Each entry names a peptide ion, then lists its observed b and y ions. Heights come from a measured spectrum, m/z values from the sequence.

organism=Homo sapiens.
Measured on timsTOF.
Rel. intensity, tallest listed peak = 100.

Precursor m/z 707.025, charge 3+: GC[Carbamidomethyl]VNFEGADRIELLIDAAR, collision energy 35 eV
(218.059,54%) <b2>
(545.304,35%) <y5>
(706.896,47%) <y13(2+)>
(771.418,59%) <y14(2+)>
(844.427,56%) <b15(2+)>
(844.952,60%) <y15(2+)>
(900.515,26%) <y8>
(901.973,68%) <y16(2+)>
(937.459,42%) <b17(2+)>
(951.508,100%) <y17(2+)>

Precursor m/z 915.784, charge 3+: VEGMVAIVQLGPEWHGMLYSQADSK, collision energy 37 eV
(587.286,51%) <b6>
(700.370,53%) <b7>
(798.363,40%) <y7>
(799.438,56%) <b8>
(824.875,61%) <y14(2+)>
(852.432,59%) <b16(2+)>
(853.386,77%) <y15(2+)>
(911.447,100%) <y8>
(927.497,41%) <b9>
(1023.491,40%) <y18(2+)>
(1099.509,19%) <y10>
(1115.552,66%) <y20(2+)>
(1259.117,36%) <y23(2+)>

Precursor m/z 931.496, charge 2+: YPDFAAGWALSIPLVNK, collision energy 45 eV
(523.219,36%) <b4>
(570.361,100%) <y5>
(594.256,58%) <b5>
(665.293,41%) <b6>
(722.314,31%) <b7>
(770.477,44%) <y7>
(908.394,36%) <b8>
(954.598,19%) <y9>
(979.431,28%) <b9>